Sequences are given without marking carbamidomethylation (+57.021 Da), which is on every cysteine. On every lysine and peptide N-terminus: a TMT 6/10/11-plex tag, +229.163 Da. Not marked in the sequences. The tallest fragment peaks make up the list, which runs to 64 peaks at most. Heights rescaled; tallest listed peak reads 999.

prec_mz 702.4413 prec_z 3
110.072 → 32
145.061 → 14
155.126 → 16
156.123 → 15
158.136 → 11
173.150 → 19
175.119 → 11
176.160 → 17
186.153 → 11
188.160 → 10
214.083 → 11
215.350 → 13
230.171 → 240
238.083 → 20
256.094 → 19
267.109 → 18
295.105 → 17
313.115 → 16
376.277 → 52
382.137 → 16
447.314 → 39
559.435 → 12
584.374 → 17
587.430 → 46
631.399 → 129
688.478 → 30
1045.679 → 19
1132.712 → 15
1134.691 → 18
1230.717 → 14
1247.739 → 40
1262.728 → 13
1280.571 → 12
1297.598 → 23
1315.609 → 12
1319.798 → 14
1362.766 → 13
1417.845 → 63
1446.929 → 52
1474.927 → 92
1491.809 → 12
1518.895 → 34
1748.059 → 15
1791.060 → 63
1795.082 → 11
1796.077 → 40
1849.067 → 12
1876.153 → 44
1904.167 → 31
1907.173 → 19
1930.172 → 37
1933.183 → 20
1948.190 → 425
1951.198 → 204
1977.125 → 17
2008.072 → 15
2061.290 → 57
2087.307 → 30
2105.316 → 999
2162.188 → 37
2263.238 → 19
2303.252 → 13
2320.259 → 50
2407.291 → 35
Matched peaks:
m/z 230.171: whole tag
m/z 376.277: y1
m/z 447.314: y2
m/z 559.435: a1
m/z 587.430: b1
m/z 631.399: y4
m/z 688.478: b2
m/z 1045.679: y6
m/z 1132.712: y7
m/z 1417.845: y10
m/z 1446.929: a8
m/z 1474.927: b8
m/z 1518.895: y11
m/z 2105.316: parent
Leading candidate: KTPTSSGKPSAK
Probability: 99%
Formula: C82[13C]16H169N19[15N]4O26
Monoisotopic mass: 2104.3027 Da
Precursor error: -0.3 ppm
Explained intensity: 52%
Bonds covered: 7 of 11
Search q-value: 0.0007
Protein match: DNA topoisomerase 2-beta (TOP2B, Q02880)
Protein positions: 1316-1327
Precursor neutral mass: 2104.302 Da

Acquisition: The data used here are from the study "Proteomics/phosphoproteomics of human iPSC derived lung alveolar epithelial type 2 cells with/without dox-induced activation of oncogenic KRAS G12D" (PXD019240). Sample origin: Homo sapiens. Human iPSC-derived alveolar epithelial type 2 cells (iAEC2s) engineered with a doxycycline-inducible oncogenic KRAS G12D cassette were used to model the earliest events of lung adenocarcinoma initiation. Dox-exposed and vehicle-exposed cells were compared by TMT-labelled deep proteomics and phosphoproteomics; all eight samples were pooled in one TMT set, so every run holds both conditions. The sample: strain: iPSC line with NKX2-1 GFP and SFTPC tdTomato reporters; material: iPSC-derived alveolar epithelial type 2 cells; genotype: doxycycline-inducible KRAS G12D in AAVS1; extract: whole proteome; tmt mix: doxycycline vs vehicle. The digest was prepared with trypsin. What were the spectra measured on? Q Exactive HF-X. Fragments with a clear isotope pattern were recalculated as singly charged ions.